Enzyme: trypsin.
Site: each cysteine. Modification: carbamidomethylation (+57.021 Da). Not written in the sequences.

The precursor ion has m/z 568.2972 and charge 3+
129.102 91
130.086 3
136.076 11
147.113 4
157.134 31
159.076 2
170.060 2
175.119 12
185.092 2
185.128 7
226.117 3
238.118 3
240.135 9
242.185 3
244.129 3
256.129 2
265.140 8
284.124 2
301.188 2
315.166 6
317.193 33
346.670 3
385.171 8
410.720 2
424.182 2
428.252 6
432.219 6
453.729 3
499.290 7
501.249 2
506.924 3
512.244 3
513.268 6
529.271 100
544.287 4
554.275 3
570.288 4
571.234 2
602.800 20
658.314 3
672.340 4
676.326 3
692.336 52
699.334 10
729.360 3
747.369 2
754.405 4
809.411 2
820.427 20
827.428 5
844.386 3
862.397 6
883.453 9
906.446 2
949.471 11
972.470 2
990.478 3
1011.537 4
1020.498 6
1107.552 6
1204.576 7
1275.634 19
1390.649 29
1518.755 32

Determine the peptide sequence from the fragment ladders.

Precursor: m/z 568.2972; charge: 3+; neutral mass: 1701.870 Da.

The y ions, taken from the C-terminus, build up from water plus a proton (19.018):
y1 175.119: +156.101 = R
y3 317.193: +142.074 = perhaps A + A
y4 432.219: +115.026 = perhaps D
y5 529.271: +97.052 = P
y6 692.336: +163.065 = Y
y7 820.427: +128.091 = K
y8 949.471: +129.044 = E
y9 1020.498: +71.027 = A
y11 1204.576: +184.078 = tentatively P + S, order unknown
y? 1390.649: +186.073 = tentatively W, or A + D, or E + G, order unknown
y? 1518.755: +128.106 = K
Delta mass, final y ion to intact peptide (MH+): 184.12 = tentatively A + L/I, order unknown

The b-ion series, read from the N-terminus, with a start of 1.007 (one proton):
b2 185.128: +184.121 = tentatively A + L/I, order unknown
b4 428.252: +243.124 = tentatively D + K, or R + S, order unknown
b5 499.290: +71.038 = A
b? 754.405: +255.115 = an unassigned stretch
b? 883.453: +129.048 = E
b? 1011.537: +128.084 = K

The complement of y 1390.649 lies 115.02 from b 428.252: D

These singly charged ions give only part of the sequence: (184.121 Da)KDA(184.078 Da)AEKYP(115.026 Da)(142.074 Da)R.

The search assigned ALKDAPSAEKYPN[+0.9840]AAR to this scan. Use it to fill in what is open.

AL accounts for the 184.121 gap (calc. 184.121).
PS accounts for the 184.078 gap (calc. 184.085).
N[+0.9840] accounts for the 115.026 gap (calc. 115.027).
AA accounts for the 142.074 gap (calc. 142.074).
Total: 1701.869 Da calculated, 1701.870 Da from the precursor.

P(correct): 99%
Labelled peaks: y1 +R 175.119; y3 +AA 317.193; y4 +N[+0.9840] 432.219; y5 +P 529.271; y5(2+) 265.140; y6 +Y 692.336; y6(2+) 346.670; y7 +K 820.427; y7(2+) 410.720; y8 +E 949.471; y9 +A 1020.498; y10 +S 1107.552; y10(2+) 554.275; y11 +P 1204.576; y11(2+) 602.800; y12 +A 1275.634; y13 +D 1390.649; y14 +K 1518.755; y14(3+) 506.924; b2 +AL 185.128; b4 +KD 428.252; b5 +A 499.290; b8 +PSA 754.405; b9 +E 883.453; b10 +K 1011.537; b14(2+) 729.360; y5-NH3 512.244; a2 157.134; int(SA) 159.076; int(PS) 185.092; int(APS-H2O) 238.118; int(LK) 242.185; int(KD) 244.129; int(APS) 256.129; int(DAP) 284.124; int(KDA) 315.166; int(PSAE) 385.171; int(PSAEK) 513.268; int(PSAEKY) 676.326; Y immonium 136.076